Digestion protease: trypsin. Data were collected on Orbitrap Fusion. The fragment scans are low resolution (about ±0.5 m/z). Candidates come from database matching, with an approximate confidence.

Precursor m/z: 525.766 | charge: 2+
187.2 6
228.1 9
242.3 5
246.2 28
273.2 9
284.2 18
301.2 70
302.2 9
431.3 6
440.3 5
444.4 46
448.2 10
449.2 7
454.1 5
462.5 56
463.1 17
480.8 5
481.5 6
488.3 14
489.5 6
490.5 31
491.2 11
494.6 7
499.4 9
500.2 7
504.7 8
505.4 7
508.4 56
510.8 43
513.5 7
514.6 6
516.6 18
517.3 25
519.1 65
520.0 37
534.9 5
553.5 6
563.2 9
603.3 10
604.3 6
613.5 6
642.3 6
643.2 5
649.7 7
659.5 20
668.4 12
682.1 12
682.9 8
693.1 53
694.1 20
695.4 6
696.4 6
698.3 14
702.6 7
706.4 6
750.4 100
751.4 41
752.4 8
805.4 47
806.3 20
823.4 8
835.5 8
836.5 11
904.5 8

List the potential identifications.
YHFDLEVK
Conf.: almost certain

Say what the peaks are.
750.4: y6, 301.2: b2, 805.4: b6, 444.4: y7^2, 751.4: y6 isotope, 246.2: y2, 806.3: b6 isotope, 488.3: y4, 448.2: b3, 603.3: y5, 563.2: b4, 273.2: a2, 228.1: y2-H2O, 904.5: b7, 489.5: y4 isotope

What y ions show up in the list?
y2, y4, y5, y6 and y7.

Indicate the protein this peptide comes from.
Peptidase M16 (B2M23_10215, A0AAC9W358), residues 782 to 789 (shared; other genes: 1).